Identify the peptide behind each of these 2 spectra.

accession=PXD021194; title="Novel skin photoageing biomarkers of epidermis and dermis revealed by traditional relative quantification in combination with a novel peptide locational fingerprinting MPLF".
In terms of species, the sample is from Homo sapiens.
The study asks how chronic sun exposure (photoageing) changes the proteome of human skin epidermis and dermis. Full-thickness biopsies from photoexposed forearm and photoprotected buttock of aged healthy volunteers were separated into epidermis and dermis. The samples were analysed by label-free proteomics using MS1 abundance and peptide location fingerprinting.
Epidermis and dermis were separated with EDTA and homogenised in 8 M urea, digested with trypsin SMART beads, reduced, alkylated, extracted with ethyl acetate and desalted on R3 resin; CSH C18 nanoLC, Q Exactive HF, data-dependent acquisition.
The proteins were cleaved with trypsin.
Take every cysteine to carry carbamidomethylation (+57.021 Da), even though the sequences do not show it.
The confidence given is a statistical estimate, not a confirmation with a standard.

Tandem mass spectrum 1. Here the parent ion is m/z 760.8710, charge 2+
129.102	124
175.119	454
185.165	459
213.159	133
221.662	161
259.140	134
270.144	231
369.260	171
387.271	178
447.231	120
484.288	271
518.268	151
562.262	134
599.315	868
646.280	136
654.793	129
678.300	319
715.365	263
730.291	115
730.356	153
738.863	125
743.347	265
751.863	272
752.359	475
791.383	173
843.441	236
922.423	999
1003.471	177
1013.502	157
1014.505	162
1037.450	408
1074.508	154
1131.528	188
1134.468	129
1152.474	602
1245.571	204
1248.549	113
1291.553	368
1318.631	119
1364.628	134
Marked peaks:
m/z 175.119: y1
m/z 447.231: y4
m/z 518.268: y5
m/z 678.300: y6
m/z 791.383: y7
m/z 922.423: y8
m/z 1037.450: y9
m/z 1152.474: y10
m/z 654.793: y11^2+
m/z 213.159: b2
m/z 369.260: b3
m/z 484.288: b4
m/z 599.315: b5
m/z 730.356: b6
m/z 843.441: b7
m/z 1003.471: b8
m/z 1074.508: b9
m/z 1131.528: b10
m/z 1245.571: b11
m/z 259.140: y2-NH3
m/z 1134.468: y10-H2O
m/z 1291.553: y11-NH3
m/z 646.280: y11-NH3^2+
m/z 185.165: a2
m/z 751.863: precursor-H2O^2+
m/z 752.359: precursor-NH3^2+
Sequences that fit:
1. IVRDDMLCAGNTR (99%)
Modifications: only the fixed ones
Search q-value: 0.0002
Observed mass: 1519.727 Da

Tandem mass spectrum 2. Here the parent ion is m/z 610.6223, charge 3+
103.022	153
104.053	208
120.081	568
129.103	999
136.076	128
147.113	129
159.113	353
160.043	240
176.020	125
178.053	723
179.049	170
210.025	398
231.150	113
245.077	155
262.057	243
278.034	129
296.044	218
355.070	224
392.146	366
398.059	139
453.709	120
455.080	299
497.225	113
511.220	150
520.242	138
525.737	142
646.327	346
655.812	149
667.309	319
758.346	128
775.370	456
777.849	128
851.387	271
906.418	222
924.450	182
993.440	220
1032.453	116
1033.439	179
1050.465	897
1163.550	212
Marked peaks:
m/z 147.113: y1
m/z 646.327: y5
m/z 775.370: y6
m/z 906.418: y7
m/z 453.709: y7^2+
m/z 993.440: y8
m/z 497.225: y8^2+
m/z 1050.465: y9
m/z 525.737: y9^2+
m/z 1163.550: y10
m/z 655.812: y11^2+
m/z 777.849: y13^2+
m/z 851.387: y14^2+
m/z 520.242: b4
m/z 667.309: b5
m/z 924.450: b8
m/z 129.103: y1-H2O
m/z 758.346: y6-NH3
m/z 1032.453: y9-H2O
m/z 1033.439: y9-NH3
m/z 245.077: int. ED
m/z 392.146: int. FED
m/z 104.053: immonium M
m/z 120.081: immonium F
Sequences that fit:
1. KFEDFLGSMENNRDK (99%)
Modifications: none
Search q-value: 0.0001
Organism: Homo sapiens
Observed mass: 1828.845 Da